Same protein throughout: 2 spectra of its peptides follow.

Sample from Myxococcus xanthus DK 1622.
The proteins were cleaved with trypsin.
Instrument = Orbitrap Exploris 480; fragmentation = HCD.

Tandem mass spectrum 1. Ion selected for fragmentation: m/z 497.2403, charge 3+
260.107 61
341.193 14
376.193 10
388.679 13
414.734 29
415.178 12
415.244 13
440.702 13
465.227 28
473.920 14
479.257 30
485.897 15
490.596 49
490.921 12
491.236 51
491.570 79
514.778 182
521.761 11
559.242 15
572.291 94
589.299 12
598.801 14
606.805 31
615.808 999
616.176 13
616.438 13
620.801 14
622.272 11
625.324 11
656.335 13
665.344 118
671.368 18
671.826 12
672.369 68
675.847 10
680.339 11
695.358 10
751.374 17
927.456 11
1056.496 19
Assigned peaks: 672.369 is y6+; 414.734 is y7++; 479.257 is y8++; 514.778 is y9++; 572.291 is y10++; 615.808 is y11++; 665.344 is y12++; 260.107 is b2+; 606.805 is y11-H2O++; 656.335 is y12-H2O++; 491.236 is parent-H2O+++; 491.570 is parent-NH3+++; 341.193 is int. RPS
Leading candidate: C[+57.0215]VSDAERPSIAER [near certain]

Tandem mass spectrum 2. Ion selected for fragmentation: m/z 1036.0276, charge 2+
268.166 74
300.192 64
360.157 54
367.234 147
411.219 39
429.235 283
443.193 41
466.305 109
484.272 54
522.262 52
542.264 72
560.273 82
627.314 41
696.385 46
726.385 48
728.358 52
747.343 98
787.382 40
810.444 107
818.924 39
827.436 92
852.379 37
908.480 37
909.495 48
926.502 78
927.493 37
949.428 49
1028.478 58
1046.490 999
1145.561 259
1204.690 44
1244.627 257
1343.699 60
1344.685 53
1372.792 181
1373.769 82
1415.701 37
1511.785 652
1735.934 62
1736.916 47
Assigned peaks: 522.262 is y4+; 852.379 is y8+; 949.428 is y9+; 1046.490 is y10+; 1145.561 is y11+; 1244.627 is y12+; 1343.699 is y13+; 1511.785 is y15+; 300.192 is b3+; 429.235 is b4+; 560.273 is b5+; 728.358 is b7+; 827.436 is b8+; 926.502 is b9+; 1028.478 is y10-H2O+; 411.219 is b4-H2O+; 542.264 is b5-H2O+; 908.480 is b9-H2O+; 268.166 is int. PAV; 360.157 is int. VEM; 367.234 is int. PAVV; 466.305 is int. PAVVV
Leading candidate: TVVEMPAVVVPPGASDFEAR [near certain]

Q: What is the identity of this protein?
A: Tetratricopeptide repeat protein (MXAN_1423, Q1DCE3).

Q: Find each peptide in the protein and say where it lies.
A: TVVEMPAVVVPPGASDFEAR (339-358), CVSDAERPSIAER (668-680).

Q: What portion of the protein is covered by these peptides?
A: That is 33 of 1491 residues, so 2%.